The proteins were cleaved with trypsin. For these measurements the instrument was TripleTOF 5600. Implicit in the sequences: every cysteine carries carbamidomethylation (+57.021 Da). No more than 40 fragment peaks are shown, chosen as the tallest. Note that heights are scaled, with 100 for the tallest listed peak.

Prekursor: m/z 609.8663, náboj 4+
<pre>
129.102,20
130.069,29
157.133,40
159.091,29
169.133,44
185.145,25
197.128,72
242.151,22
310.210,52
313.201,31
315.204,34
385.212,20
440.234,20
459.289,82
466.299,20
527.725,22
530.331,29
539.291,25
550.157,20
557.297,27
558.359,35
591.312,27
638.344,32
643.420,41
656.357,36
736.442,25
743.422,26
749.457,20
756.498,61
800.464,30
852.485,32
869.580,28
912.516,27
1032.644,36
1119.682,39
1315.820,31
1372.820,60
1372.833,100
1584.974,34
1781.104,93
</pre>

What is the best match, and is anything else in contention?
ALGVDTVPVLVGPVSYLLLSKPAK
Match confidence: confident, 99%

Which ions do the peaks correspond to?
y1-H2O+ 129.102; a2+ 157.133; int. VP-CO 169.133; int. VP 197.128; b3+ 242.151; y6-H2O++ 313.201; y3+ 315.204; int. LGVD 385.212; y5+ 530.331; b6-H2O+ 539.291; b6+ 557.297; b7-H2O+ 638.344; y6+ 643.420; b7+ 656.357; y14++ 736.442; y7+ 756.498; b9+ 852.485; y8+ 869.580; y9+ 1032.644; y10+ 1119.682; y12+ 1315.820; y13+ 1372.820; y15+ 1584.974; y17+ 1781.104

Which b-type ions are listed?
b3, b6, b7 and b9.

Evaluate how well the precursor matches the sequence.
Since the calculated m/z is 609.8674, the error works out to -1.7 ppm.

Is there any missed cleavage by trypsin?
No site was missed.

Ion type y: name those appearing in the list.
y3, y5, y6, y7, y8, y9, y10, y12, y13, y14, y15 and y17.